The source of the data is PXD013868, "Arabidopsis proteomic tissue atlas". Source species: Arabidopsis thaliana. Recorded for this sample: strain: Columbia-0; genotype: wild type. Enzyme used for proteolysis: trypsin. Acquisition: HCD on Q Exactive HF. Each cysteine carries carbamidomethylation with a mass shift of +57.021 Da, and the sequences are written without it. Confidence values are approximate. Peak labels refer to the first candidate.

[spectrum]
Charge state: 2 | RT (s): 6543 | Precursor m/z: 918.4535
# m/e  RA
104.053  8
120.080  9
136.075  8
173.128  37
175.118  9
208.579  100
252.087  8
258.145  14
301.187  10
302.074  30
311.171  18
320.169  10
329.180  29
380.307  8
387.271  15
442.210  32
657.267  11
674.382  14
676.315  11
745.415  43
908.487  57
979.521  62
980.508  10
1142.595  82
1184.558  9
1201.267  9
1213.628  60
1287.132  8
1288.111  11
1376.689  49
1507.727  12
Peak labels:
m/z 175.118: y1
m/z 387.271: y3
m/z 674.382: y6
m/z 745.415: y7
m/z 908.487: y8
m/z 979.521: y9
m/z 1142.595: y10
m/z 1213.628: y11
m/z 1376.689: y12
m/z 1507.727: y13
m/z 258.145: b3
m/z 329.180: b4
m/z 311.171: b4-H2O
m/z 442.210: b5-H2O
m/z 676.315: b7-H2O
m/z 173.128: a2
m/z 301.187: a4
m/z 104.053: M immonium
m/z 136.075: Y immonium
Best match: SIGAMYAYAYAATDVLR (prob. 99%)
Elemental formula: C83H126N20O25S
Precursor mass error: +0.0 ppm
Backbone bonds with an ion: 11 of 16
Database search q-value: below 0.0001
Neutral mass: 1834.892 Da